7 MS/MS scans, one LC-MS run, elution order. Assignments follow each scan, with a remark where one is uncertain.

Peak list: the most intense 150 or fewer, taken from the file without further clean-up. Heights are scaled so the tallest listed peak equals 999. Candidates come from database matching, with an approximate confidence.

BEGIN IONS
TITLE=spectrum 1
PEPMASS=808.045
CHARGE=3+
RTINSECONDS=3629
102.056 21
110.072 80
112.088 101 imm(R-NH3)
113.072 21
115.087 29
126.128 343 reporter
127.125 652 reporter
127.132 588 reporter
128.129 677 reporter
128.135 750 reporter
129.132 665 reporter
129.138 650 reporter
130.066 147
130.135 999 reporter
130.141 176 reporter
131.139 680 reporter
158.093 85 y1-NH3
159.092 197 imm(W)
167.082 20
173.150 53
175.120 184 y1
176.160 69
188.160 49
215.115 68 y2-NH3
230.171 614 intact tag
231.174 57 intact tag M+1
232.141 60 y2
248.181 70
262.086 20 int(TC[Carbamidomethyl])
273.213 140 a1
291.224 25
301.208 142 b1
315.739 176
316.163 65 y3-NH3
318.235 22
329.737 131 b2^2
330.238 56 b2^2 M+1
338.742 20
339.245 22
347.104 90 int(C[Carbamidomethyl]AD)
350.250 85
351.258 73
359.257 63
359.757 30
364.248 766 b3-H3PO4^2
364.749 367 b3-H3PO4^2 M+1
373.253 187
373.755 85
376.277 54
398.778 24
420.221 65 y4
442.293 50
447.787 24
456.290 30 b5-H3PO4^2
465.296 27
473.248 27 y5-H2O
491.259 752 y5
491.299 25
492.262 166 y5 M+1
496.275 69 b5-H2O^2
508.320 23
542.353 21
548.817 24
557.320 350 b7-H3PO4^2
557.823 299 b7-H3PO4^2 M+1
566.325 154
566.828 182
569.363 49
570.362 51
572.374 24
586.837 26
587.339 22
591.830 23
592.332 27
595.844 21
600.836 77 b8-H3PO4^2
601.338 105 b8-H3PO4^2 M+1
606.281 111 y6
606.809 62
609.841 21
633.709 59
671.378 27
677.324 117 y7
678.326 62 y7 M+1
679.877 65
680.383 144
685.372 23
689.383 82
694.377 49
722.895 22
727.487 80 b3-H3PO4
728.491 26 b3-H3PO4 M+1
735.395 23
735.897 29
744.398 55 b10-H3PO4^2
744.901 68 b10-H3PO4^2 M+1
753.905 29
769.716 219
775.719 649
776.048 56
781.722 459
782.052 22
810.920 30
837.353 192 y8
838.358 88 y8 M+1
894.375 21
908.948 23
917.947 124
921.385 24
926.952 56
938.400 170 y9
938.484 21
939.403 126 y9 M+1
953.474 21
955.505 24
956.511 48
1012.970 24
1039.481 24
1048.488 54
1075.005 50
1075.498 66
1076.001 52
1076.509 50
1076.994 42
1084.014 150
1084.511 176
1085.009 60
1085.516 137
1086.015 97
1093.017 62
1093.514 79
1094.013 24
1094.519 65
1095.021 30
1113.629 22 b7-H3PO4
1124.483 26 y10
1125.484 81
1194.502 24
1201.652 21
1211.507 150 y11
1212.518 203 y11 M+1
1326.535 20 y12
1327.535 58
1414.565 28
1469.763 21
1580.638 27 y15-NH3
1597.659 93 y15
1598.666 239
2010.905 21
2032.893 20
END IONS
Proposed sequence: [TMT6plex]-AK[TMT6plex]S[Phospho]PSSDSWTC[Carbamidomethyl]ADASTGR
Probability correct: 98%
Taxon: Mus musculus

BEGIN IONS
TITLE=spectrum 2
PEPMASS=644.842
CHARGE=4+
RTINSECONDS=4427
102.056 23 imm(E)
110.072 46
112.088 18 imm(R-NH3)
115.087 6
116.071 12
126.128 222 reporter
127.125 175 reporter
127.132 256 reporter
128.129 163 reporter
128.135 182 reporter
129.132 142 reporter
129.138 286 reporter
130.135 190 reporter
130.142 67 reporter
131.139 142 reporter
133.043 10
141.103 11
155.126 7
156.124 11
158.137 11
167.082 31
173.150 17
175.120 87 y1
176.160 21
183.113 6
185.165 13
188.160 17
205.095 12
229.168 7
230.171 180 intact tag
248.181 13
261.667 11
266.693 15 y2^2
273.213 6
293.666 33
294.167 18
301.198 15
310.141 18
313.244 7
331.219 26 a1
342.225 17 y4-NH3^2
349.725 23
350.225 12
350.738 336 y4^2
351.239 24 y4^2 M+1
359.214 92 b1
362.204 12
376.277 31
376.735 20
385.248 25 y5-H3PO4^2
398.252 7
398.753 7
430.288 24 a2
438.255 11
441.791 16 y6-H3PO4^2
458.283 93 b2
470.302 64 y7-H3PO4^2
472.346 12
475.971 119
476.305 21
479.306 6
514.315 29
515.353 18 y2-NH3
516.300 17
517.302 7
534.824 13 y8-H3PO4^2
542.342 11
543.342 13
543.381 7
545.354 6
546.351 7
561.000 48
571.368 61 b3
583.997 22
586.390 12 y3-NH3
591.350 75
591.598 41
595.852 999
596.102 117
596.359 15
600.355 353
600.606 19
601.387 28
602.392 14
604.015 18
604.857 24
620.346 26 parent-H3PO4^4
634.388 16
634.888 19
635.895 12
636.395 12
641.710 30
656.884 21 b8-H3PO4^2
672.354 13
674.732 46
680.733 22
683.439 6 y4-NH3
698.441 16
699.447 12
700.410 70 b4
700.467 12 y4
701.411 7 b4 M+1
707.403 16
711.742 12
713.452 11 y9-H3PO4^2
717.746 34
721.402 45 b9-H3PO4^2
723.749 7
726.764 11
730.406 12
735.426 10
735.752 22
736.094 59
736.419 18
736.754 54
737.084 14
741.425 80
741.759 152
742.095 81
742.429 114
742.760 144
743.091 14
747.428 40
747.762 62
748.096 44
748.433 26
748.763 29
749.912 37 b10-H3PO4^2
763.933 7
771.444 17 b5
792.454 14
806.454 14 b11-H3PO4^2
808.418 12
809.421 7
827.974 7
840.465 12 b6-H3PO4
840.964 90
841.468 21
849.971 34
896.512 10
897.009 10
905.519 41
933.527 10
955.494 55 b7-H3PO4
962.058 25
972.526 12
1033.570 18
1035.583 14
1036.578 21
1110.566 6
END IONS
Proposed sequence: [TMT6plex]-EVIEAS[Phospho]DK[TMT6plex]EGLS[Phospho]PAK[TMT6plex]R
Probability correct: 99%

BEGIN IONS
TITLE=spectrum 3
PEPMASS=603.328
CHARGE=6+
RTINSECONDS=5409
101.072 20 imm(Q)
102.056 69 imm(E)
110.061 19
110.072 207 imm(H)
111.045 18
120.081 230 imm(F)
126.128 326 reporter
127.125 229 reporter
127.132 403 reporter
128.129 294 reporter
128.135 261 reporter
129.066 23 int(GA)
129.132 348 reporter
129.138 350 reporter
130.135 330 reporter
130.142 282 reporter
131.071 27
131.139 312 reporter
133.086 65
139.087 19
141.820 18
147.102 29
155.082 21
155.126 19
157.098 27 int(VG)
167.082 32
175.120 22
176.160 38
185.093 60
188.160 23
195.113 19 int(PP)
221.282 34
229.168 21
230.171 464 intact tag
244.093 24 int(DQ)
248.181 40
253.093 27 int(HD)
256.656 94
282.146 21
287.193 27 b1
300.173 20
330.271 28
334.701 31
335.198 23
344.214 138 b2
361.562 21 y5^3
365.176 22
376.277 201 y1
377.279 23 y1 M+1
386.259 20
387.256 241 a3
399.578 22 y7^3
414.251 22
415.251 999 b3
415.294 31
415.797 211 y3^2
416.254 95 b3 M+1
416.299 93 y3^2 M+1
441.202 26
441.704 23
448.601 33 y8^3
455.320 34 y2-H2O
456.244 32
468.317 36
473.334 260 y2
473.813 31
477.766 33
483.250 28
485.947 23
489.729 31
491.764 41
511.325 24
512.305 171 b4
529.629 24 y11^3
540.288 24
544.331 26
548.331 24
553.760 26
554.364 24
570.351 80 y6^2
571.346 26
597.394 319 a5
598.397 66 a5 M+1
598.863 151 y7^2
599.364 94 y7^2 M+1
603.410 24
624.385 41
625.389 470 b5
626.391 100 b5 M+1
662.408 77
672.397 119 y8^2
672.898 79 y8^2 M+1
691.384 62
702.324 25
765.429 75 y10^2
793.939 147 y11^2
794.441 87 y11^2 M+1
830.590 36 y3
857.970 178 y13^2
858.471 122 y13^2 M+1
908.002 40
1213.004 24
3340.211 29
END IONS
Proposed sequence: [TMT6plex]-GGAPLPPS[Phospho]GSK[TMT6plex]DQAVGAGGEFGGHDK[TMT6plex]PK[TMT6plex]
Probability correct: 55%
Also possible: [TMT6plex]-GGAPLPPSGS[Phospho]K[TMT6plex]DQAVGAGGEFGGHDK[TMT6plex]PK[TMT6plex] 45%
Same sequence; the site is what is uncertain.
Taxon: Mus musculus

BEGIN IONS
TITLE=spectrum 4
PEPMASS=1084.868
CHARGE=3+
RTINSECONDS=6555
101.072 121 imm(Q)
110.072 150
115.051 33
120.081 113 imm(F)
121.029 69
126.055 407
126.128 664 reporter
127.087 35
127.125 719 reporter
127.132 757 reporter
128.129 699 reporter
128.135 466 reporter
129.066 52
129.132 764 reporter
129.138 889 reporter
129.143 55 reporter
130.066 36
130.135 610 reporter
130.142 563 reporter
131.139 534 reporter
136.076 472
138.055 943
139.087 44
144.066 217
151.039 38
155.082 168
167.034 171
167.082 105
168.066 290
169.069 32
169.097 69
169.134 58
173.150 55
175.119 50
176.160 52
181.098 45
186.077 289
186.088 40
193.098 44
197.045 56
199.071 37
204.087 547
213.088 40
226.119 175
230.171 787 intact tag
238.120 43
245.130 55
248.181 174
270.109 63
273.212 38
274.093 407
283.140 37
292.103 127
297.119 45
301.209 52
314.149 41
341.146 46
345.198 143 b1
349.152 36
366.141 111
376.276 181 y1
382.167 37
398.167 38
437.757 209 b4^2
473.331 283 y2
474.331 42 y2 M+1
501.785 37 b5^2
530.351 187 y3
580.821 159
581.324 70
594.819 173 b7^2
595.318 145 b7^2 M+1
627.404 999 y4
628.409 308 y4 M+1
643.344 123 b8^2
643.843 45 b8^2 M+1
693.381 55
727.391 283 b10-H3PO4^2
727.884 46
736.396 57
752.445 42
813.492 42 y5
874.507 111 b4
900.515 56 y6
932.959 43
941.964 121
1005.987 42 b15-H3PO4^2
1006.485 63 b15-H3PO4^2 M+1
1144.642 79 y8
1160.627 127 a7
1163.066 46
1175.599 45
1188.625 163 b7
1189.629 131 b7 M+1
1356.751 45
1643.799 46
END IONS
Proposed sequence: [TMT6plex]-DGK[TMT6plex]DQGEPVS[Phospho]PSEDEPFSWPGPK[TMT6plex]
Probability correct: 90%
Also possible: [TMT6plex]-DGK[TMT6plex]DQGEPVSPS[Phospho]EDEPFSWPGPK[TMT6plex] 10%
Same sequence; the site is what is uncertain.
Taxon: Mus musculus

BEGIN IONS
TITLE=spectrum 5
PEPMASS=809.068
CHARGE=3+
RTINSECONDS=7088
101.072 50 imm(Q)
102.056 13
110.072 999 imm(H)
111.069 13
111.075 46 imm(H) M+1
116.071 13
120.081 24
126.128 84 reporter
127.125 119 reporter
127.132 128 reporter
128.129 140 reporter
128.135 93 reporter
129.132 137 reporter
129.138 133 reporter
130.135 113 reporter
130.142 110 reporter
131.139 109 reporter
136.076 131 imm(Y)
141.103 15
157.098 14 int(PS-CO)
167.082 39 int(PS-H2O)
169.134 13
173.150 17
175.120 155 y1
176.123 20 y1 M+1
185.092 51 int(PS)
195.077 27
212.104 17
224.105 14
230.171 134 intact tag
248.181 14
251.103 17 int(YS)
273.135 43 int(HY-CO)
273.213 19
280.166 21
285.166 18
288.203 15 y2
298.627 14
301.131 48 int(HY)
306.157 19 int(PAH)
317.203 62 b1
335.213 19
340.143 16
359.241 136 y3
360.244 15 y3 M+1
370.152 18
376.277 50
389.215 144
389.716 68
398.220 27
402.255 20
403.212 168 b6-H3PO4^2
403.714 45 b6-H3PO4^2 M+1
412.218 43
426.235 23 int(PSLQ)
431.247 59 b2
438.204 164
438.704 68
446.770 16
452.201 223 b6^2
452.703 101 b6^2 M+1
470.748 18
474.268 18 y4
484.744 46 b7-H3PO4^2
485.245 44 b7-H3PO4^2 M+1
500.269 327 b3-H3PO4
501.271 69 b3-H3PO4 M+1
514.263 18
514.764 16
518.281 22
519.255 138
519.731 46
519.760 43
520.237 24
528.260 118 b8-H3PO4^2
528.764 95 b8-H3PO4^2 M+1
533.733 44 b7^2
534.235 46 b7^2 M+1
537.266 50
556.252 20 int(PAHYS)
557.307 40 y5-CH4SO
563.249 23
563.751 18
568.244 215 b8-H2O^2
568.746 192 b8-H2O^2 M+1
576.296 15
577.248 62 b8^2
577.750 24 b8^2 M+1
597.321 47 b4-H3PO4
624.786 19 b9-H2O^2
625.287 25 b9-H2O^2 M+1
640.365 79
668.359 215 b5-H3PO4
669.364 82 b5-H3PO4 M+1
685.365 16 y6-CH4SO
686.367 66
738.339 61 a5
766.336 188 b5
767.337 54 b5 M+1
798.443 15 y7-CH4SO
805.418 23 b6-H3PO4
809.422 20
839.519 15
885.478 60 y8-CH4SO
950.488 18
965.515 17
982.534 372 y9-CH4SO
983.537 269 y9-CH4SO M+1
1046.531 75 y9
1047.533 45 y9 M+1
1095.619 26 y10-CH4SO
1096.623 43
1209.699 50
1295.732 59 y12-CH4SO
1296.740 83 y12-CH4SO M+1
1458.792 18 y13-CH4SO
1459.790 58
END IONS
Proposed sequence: [TMT6plex]-SNS[Phospho]PAHYSLLPSLQM[Oxidation]DALR
Probability correct: 99%
Taxon: Mus musculus

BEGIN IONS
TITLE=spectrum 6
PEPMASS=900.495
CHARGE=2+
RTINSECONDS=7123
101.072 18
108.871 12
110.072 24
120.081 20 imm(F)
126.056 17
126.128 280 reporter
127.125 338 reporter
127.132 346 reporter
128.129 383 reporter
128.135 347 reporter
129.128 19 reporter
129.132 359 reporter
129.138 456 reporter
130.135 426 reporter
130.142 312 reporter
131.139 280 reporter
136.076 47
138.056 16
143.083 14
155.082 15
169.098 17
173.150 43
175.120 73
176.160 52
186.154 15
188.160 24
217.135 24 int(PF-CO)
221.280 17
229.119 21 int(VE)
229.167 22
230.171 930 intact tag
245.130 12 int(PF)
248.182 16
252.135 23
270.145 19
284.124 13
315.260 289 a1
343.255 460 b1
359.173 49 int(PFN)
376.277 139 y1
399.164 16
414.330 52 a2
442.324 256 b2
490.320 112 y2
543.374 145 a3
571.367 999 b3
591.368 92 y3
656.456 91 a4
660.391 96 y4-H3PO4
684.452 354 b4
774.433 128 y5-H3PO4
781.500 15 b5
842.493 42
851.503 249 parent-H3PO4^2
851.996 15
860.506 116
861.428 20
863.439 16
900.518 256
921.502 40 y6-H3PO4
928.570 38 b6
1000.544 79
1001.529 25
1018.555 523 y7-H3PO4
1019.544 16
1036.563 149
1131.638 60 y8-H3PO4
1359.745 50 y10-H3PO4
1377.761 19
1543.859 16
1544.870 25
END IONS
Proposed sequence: [TMT6plex]-IVEIPFNS[Phospho]TNK[TMT6plex]
Probability correct: 98%
Taxon: Mus musculus

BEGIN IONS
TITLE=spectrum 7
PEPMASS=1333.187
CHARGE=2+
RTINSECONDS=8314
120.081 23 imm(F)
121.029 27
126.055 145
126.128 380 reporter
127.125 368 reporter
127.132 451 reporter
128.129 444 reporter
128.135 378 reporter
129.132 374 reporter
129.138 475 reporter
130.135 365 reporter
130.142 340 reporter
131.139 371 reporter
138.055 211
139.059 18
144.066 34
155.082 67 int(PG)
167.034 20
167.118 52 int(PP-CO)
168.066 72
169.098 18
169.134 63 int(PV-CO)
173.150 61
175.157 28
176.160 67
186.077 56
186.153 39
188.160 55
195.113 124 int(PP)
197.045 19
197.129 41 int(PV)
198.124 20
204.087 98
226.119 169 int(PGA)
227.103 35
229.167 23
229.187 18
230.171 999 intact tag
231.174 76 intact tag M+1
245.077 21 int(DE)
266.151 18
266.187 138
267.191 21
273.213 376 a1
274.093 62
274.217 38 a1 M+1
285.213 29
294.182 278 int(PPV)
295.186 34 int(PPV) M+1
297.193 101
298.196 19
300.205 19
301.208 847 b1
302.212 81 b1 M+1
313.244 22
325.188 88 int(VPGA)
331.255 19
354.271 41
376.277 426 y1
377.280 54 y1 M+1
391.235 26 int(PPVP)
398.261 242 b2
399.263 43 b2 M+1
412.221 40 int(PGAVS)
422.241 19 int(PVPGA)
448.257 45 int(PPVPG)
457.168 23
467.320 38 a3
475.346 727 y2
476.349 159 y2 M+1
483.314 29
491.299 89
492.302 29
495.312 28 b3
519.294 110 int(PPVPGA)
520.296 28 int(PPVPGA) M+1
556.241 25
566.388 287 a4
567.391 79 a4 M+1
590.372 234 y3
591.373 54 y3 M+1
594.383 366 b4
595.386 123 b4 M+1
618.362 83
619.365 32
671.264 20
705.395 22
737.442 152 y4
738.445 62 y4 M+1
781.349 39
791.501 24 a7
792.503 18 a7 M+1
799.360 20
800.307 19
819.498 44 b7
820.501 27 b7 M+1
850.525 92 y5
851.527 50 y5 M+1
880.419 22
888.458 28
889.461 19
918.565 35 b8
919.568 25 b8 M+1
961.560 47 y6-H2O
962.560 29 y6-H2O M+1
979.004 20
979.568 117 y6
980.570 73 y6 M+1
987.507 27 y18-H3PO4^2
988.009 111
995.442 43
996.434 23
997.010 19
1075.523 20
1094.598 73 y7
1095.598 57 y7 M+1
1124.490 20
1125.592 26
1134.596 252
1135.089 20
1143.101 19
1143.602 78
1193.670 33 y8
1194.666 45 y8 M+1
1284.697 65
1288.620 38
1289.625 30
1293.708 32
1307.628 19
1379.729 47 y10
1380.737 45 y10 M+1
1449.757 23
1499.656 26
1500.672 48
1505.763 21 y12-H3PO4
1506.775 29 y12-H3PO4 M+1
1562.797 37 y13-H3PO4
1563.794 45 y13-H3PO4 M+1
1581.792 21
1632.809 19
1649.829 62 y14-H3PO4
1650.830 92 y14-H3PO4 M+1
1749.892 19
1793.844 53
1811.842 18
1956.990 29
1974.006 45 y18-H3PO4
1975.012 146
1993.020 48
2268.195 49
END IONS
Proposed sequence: [TMT6plex]-APPVPGAVSGGS[Phospho]GEVDELFDVK[TMT6plex]
Probability correct: 60%
Also possible: [TMT6plex]-APPVPGAVS[Phospho]GGSGEVDELFDVK[TMT6plex] 40%
Same sequence; the site is what is uncertain.
Taxon: Mus musculus

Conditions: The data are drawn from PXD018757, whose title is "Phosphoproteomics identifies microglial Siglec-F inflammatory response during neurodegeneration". Derived from Mus musculus. Conditions of this sample: method: TMT labelled, phosphopeptide enrichment, LC-MS/MS. The digestion used trypsin. Fragmentation mode: HCD.